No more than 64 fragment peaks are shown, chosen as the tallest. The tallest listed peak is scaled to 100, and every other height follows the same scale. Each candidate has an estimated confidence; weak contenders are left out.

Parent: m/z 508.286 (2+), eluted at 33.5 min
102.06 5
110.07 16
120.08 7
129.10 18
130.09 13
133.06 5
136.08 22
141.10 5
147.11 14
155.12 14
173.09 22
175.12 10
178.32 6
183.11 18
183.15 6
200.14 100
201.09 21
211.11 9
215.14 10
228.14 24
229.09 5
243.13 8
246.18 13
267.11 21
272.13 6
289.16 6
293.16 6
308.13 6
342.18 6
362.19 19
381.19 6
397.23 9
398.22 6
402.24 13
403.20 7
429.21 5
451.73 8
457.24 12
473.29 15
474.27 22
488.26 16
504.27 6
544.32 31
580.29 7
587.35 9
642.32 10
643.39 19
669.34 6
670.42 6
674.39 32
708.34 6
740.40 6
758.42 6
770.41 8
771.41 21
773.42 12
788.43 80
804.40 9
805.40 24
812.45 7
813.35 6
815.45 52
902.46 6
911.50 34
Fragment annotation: 147.11 y1 +K | 246.18 y2 +V | 474.27 y4 +NN | 587.35 y5 +L | 674.39 y6 +S | 788.43 y7 +N | 228.14 b2 +NL | 342.18 b3 +N | 429.21 b4 +S | 129.10 y1-H2O | 130.09 y1-NH3 | 457.24 y4-NH3 | 770.41 y7-H2O | 771.41 y7-NH3 | 211.11 b2-NH3 | 200.14 a2
Candidates, best first:
1. NLNSLNNVK (0.99)
PTMs: none
Chemical formula: C42H74N14O15
Theoretical neutral mass: 1014.5458 Da
Matched intensity: 40%
Backbone bonds with an ion: 6 of 8
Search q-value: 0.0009
Measured neutral mass: 1014.557 Da
Stretches of unproven order: N1-L2
Further peaks fit a co-eluting peptide: AEGDVAALNR [z=2] - 175.12 y1 | 201.09 b2 | 289.16 y2 | 473.29 y4 | 544.32 y5 | 643.39 y6 | 815.45 y8

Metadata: Digested with trypsin. Fragmentation was carried out by HCD, with Orbitrap Fusion Lumos as the instrument.